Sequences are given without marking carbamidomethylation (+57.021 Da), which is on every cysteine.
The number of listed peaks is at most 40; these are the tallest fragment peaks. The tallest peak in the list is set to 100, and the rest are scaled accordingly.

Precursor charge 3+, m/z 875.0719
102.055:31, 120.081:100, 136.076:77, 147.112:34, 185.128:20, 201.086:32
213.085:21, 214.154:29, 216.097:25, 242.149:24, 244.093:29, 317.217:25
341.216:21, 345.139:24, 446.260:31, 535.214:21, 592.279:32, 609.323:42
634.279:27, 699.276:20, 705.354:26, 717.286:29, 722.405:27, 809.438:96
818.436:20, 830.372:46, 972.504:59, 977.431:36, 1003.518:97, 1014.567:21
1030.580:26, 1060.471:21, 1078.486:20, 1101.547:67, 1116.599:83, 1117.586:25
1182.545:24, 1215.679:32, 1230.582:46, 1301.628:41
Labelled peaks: 147.112 y1 +K, 317.217 y3 +AV, 446.260 y4 +E, 609.323 y5 +Y, 722.405 y6 +L, 809.438 y7 +S, 972.504 y8 +Y, 1101.547 y9 +E, 1230.582 y10 +E, 1301.628 y11 +A, 242.149 b2 +QI, 717.286 b6, 830.372 b7 +L, 977.431 b8 +F, 1078.486 b9 +T, 699.276 b6-H2O, 1060.471 b9-H2O, 214.154 a2, 185.128 IA internal, 201.086 EA internal, 216.097 TN internal, 244.093 NE internal, 345.139 TNE internal, 102.055 E immonium, 120.081 F immonium, 136.076 Y immonium
Hits:
- QIACDELFTNEAEEYSLYEAVK isolated at M+1	90%
Chemical formula: C115H172N26O42S | Calculated mass: 2621.1843 Da | Explained intensity: 69% | Bonds covered: 15 of 21 | Protein: Ubiquitin thioesterase otulin (OTULIN, Q96BN8) | Residues: 212-233 | Species: Homo sapiens | Observed mass: 2622.194 Da (M+1 peak)

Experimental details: The biological material was derived from Homo sapiens. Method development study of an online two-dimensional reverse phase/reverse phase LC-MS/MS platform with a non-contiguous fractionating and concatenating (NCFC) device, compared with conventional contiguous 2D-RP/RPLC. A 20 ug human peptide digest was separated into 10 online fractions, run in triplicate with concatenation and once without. Sample conditions: fraction: 01. The proteins had been digested by trypsin. Frag. method: HCD.